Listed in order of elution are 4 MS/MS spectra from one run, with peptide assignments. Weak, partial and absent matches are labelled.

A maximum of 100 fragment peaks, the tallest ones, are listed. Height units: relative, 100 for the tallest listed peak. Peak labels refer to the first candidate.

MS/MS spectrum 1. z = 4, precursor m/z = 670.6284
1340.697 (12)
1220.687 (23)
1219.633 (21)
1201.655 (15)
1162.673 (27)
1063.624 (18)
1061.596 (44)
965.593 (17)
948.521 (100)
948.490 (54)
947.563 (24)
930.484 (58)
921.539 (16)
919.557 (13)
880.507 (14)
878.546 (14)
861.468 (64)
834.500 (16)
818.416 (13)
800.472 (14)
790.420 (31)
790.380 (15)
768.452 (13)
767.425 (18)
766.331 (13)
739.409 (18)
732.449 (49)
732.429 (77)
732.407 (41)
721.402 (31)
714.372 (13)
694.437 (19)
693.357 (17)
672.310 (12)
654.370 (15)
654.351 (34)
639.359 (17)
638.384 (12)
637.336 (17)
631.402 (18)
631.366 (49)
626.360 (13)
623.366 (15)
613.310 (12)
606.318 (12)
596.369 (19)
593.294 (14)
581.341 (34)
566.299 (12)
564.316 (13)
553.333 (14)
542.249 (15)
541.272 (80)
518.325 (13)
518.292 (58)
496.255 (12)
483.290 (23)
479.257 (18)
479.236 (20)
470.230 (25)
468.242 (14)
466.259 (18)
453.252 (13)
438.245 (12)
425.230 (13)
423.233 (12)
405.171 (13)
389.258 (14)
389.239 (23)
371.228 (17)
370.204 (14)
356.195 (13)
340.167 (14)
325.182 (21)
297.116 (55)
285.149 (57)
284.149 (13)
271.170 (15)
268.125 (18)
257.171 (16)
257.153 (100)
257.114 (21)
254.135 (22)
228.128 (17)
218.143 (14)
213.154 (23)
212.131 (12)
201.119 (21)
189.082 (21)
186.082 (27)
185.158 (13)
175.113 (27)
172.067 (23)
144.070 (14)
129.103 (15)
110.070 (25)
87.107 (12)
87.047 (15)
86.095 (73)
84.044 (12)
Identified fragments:
  389.258 y3
  518.292 y4
  631.366 y5
  732.429 y6
  861.468 y7
  948.490 y8
  1061.596 y9
  1219.633 y11
  1162.673 y21^2
  356.195 b3
  470.230 b4
  541.272 b5
  654.351 b6
  553.333 b10^2
  930.484 y8-18
  1201.655 y11-18
  948.521 y17-17^2
  268.125 b2-17
  637.336 b6-17
  626.360 a6
  84.044 Imm-E-18
  86.095 Imm-L/I
Peptide: [+57.0215]-NIANAILIKPNQIGTISETLETIR
Match probability: 0.70
Could also be: none in contention

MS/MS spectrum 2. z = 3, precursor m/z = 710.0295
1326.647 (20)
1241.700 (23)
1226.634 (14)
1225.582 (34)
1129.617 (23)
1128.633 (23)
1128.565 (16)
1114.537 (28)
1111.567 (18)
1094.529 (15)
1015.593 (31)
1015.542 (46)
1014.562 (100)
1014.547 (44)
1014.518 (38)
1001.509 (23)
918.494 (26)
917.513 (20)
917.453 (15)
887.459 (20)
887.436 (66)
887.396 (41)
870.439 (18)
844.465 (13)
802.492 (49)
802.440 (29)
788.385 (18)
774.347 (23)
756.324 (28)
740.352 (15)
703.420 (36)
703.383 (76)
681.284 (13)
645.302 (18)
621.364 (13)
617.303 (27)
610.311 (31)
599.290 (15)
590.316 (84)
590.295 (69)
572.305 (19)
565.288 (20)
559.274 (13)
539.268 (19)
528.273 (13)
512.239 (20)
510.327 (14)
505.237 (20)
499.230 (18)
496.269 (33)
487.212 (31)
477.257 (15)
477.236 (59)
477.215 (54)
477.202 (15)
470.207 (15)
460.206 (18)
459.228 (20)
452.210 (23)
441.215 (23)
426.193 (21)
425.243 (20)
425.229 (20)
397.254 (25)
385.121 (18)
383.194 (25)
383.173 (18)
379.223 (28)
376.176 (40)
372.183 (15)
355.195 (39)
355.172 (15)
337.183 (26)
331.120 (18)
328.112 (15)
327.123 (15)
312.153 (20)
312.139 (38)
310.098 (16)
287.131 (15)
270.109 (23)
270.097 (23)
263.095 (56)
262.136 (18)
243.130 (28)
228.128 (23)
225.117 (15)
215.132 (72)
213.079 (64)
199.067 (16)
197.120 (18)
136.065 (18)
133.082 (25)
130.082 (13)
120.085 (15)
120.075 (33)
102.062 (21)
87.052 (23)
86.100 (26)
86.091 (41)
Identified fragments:
  262.136 y2
  376.176 y3
  477.236 y4
  590.316 y5
  1014.547 y9
  243.130 b2
  505.237 b4
  1114.537 b10
  1326.647 b12
  459.228 y4-18
  460.206 y4-17
  572.305 y5-18
  1111.567 y10-17
  487.212 b4-18
  756.324 b7-18
  1015.542 y9+i
Peptide: ELFDPN[+0.9840]GILNPDVIITNDK
Match probability: 0.60
Could also be: ELFDPNGILN[+0.9840]PDVIITNDK, 0.20; ELFDPNGLLN[+0.9840]PDVIITNDK, 0.10

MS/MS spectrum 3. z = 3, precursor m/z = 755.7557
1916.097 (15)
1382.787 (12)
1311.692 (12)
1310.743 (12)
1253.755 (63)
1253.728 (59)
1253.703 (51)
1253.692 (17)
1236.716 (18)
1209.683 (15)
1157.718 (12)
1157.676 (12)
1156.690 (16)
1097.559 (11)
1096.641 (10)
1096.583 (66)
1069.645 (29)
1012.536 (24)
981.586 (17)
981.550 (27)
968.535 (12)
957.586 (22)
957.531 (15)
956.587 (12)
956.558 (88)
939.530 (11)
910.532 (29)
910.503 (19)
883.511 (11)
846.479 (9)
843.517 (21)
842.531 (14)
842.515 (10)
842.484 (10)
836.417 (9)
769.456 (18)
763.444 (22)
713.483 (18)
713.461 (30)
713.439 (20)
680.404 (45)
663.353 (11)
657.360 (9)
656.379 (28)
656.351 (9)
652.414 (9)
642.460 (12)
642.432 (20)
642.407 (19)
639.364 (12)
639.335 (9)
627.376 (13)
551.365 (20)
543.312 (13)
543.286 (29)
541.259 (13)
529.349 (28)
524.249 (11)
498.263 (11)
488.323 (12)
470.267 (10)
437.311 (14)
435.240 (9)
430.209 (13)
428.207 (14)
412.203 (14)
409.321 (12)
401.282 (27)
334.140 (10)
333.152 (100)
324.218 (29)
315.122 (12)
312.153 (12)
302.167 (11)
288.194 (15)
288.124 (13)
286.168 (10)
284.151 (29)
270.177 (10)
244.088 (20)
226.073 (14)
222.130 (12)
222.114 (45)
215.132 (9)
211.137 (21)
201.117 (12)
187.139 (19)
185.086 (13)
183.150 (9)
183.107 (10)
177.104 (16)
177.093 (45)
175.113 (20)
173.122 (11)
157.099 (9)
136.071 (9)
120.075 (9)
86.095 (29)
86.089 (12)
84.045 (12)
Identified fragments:
  401.282 y3
  529.349 y4
  642.432 y5
  713.461 y6
  842.515 y7
  956.558 y8
  1069.645 y9
  1156.690 y10
  1253.728 y11
  627.376 y11^2
  1382.787 y12
  333.152 b2
  430.209 b3
  543.286 b4
  656.379 b5
  769.456 b6
  883.511 b7
  1012.536 b8
  939.530 y8-17
  470.267 y8-17^2
  1236.716 y11-17
  1916.097 y17-17
  412.203 b3-18
  177.104 a1
  437.311 internal PILL
  680.404 internal PILLNE
  84.045 Imm-E-18
  86.095 Imm-L/I
Peptide: [+57.0215]-FQPILLNEPSINEALQILR
Match probability: 0.70
Could also be: none in contention

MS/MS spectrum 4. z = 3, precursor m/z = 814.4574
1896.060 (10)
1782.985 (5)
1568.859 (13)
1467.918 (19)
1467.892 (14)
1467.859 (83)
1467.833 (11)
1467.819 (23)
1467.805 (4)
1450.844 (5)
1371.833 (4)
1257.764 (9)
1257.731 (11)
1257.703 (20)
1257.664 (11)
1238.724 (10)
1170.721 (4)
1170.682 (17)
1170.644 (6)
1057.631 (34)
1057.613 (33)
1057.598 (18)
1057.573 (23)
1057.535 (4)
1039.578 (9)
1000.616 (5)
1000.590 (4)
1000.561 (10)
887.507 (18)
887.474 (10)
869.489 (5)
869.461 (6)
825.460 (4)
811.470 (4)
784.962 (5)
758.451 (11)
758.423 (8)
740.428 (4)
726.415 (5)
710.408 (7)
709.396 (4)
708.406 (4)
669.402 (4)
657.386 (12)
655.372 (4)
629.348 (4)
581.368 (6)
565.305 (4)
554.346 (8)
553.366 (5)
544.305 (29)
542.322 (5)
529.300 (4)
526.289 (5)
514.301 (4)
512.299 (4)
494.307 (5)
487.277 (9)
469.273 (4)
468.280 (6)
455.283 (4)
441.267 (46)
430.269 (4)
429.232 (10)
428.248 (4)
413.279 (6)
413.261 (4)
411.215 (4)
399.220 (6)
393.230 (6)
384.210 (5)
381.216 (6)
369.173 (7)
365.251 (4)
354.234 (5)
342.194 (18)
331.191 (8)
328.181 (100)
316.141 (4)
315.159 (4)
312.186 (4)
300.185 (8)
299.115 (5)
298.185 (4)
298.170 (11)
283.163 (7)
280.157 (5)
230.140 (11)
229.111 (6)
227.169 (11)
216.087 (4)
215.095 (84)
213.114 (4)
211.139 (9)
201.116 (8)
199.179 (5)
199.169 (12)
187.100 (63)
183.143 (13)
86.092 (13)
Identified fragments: no ion series assigned
Peptide: unassigned

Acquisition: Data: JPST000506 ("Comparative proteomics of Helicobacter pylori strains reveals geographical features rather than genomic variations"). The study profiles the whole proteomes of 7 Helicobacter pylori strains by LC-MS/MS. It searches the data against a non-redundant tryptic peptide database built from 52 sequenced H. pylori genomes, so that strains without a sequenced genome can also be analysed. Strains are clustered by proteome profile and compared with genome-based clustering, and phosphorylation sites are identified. Experimental condition: organism: Helicobacter pylori. Digest: trypsin.